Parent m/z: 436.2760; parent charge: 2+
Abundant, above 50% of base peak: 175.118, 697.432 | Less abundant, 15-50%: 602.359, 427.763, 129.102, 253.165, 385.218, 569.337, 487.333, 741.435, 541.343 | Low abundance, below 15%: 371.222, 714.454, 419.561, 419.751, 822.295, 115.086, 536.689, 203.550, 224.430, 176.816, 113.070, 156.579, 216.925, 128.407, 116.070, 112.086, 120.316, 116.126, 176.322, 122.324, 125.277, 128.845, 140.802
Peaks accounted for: {"immonium R-NH3": 112.086, "y1": 175.118, "b2-NH3": 253.165, "y6-NH3²⁺": 371.222, "b3": 385.218, "prec-NH3²⁺": 427.763, "y4": 487.333, "a5": 541.343, "b5": 569.337, "y5": 602.359, "b6": 697.432, "y6-NH3": 741.435}
Shortlist: {"LRDALKR": "95%"}
Modifications: none
Molecular formula: C37H70N14O10
Share of listed intensity explained: 68%
Source protein: Hypothetical lipoprotein (Fjoh_4967, A5FA05)
Position in protein: 194-200
Organism: Flavobacterium johnsoniae
Order taken from the database: L1-R2, A4-L5

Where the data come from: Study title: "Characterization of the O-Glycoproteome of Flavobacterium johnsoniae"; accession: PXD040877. The sample analysed here came from Flavobacterium johnsoniae UW101. Sample conditions: strain: UW101; extract: SDS-PAGE gel bands, trypsin digest. The peptides come from proteins digested with trypsin. Data were collected on Orbitrap Fusion Lumos.